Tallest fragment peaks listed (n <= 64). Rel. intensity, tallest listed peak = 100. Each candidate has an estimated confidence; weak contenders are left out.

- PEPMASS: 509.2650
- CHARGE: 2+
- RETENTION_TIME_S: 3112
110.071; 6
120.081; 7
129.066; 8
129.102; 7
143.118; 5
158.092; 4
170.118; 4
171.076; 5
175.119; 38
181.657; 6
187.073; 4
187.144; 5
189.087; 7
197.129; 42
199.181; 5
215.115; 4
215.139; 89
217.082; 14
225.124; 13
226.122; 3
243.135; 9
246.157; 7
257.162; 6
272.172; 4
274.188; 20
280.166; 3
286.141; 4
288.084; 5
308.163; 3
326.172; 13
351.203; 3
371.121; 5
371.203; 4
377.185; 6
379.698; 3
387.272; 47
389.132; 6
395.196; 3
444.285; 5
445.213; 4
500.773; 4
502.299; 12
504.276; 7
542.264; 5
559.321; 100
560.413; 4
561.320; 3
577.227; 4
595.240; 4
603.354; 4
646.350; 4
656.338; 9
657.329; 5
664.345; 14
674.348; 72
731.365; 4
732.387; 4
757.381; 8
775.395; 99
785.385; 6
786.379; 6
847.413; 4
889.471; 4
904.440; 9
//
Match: ELTDGDIVR (almost certain)
Mods: none
Chemical formula: C42H72N12O17
Monoisotopic mass: 1016.5138 Da
Error: +1.6 ppm
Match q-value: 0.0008
Assignments:
158.09	y(1)-17
175.12	y(1)
189.09	int TD-28
215.14	a(2)
217.08	int TD
225.12	b(2)-18
243.14	b(2)
257.16	y(2)-17
274.19	y(2)
280.17	y(5)^2
286.14	int GDI
288.08	int DGD
326.17	b(3)-18
387.27	y(3)
389.13	int TDGD
502.30	y(4)
559.32	y(5)
656.34	y(6)-18
674.35	y(6)
757.38	y(7)-18
775.40	y(7)

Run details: The sample was taken from Mycobacterium tuberculosis H37Rv. Protease: trypsin. Data were collected on Orbitrap Eclipse.